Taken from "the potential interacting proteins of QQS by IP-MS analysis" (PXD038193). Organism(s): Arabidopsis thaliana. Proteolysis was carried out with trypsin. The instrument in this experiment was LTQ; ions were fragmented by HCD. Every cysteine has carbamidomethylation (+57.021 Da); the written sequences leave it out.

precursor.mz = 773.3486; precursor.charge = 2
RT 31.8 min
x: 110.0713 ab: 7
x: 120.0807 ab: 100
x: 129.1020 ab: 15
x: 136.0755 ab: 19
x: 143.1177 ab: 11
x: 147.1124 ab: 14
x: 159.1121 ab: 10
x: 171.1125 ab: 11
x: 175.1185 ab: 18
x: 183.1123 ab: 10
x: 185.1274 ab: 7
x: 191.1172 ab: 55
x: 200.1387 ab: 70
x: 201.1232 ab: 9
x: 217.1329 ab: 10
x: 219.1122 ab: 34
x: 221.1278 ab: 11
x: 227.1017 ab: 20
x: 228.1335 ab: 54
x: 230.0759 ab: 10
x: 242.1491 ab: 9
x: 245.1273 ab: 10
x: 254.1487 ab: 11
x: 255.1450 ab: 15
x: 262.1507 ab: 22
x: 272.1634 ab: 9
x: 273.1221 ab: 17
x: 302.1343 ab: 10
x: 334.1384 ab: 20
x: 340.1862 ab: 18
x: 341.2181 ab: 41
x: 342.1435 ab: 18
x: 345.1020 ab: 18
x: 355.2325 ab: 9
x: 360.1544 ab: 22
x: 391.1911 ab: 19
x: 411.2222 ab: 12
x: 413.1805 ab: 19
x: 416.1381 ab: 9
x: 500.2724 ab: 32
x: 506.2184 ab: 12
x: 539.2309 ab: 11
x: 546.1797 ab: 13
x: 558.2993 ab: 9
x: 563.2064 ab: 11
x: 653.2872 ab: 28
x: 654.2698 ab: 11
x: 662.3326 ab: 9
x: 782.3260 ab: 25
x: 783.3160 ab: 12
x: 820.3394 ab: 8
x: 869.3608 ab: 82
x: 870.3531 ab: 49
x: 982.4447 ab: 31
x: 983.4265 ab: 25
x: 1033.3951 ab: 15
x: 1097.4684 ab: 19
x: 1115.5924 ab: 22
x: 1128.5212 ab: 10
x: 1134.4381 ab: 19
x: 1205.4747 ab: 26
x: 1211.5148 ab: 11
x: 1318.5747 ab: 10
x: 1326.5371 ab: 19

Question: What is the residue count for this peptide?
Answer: Length: 13 residues.

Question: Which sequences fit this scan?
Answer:
1. NLLATYSEDCTMK, high

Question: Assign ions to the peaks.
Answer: a2 at 200.1387, b2 at 228.1335, b3 at 341.2181, y10 at 1205.4747, immonium Y at 136.0755, y9 at 1134.4381, y1-18 at 129.1020, y8 at 1033.3951, y1 at 147.1124, y5 at 654.2698, y4 at 539.2309, y11 at 1318.5747

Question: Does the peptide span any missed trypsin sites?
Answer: None present.

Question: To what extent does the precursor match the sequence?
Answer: m/z calculated: 773.3498. Resulting error: -1.6 ppm.

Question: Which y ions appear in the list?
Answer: y1, y4, y5, y8, y9, y10 and y11.

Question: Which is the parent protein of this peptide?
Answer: Suppressor of mec-8 and unc-52 protein homolog 1 (SMU1, Q8W117), residues 495 to 507; number of other genes with the same peptide: 2.